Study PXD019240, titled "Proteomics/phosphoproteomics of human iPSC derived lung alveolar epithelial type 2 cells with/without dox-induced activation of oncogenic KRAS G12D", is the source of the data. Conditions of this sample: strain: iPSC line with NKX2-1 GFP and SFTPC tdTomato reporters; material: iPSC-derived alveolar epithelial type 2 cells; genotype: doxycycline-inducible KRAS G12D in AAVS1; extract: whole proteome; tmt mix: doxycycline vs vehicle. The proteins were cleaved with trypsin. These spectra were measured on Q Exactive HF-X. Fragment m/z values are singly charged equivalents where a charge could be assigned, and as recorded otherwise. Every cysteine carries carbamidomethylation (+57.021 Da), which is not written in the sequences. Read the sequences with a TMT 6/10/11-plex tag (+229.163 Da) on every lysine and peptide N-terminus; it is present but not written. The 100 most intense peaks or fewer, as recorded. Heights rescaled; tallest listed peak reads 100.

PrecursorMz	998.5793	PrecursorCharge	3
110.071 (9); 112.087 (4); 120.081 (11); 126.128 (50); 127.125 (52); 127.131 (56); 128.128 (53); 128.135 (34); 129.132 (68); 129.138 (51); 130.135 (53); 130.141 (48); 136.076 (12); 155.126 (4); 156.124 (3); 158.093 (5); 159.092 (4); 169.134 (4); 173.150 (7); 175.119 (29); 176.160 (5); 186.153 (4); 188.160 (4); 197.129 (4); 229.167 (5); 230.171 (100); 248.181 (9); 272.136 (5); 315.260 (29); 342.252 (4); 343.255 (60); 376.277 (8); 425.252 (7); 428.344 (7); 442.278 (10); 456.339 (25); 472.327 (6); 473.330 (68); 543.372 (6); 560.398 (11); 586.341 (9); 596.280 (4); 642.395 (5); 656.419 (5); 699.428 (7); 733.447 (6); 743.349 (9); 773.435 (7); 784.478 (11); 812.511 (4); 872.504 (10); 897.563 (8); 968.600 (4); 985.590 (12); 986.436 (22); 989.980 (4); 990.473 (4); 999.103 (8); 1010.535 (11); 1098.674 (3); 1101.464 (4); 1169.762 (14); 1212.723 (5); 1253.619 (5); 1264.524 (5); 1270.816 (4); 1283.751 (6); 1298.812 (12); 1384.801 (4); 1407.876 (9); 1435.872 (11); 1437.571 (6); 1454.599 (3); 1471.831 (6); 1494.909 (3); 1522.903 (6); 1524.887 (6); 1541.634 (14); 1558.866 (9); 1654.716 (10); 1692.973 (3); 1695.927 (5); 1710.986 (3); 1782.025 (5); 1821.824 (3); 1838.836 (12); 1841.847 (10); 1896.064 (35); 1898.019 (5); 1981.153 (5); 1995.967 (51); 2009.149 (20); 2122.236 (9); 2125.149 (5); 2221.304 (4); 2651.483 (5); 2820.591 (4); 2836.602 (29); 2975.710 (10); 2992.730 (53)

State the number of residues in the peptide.
Residues: 23.

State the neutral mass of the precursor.
Taking the proton mass 1.00728 off the m/z and then multiplying by 3 gives 2992.716 Da.

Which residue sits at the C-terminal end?
The residue is arginine (R).

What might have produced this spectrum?
LNELLKEHSSTANIIVMSLPVAR
P(correct): 99%
Other possibilities: none in contention

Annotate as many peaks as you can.
230.171 tag ion | 129.132 tag reporter | 343.255 b1 | 127.131 tag reporter | 128.128 tag reporter | 130.135 tag reporter | 127.125 tag reporter | 129.138 tag reporter | 126.128 tag reporter | 130.141 tag reporter | 1896.064 b13 | 128.135 tag reporter | 315.260 a1 | 175.119 y1 | 2009.149 b14 | 1169.762 b6 | 985.590 y9 | 1298.812 b7 | 1435.872 b8 | 872.504 y8 | 442.278 y4 | 1558.866 y15 | 2122.236 b15 | 110.071 immonium H | 1407.876 a8 | 586.341 b3 | 699.428 b4 | 773.435 y7 | 425.252 y4-NH3 | 1471.831 y14 | 1283.751 y12 | 1522.903 b9 | 1695.927 y16 | 1212.723 y11 | 1981.153 a14 | 158.093 y1-NH3 | 642.395 y6 | 1782.025 b12 | 2651.483 y22 | 2221.304 b16 | 1270.816 a7 | 812.511 b5 | 112.087 immonium R-NH3 | 1384.801 y13 | 1098.674 y10 | 1692.973 b11-H2O | 1710.986 b11 | 1494.909 a9

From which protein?
Solute carrier family 12 member 2 (SLC12A2, P55011), residues 1152 to 1174.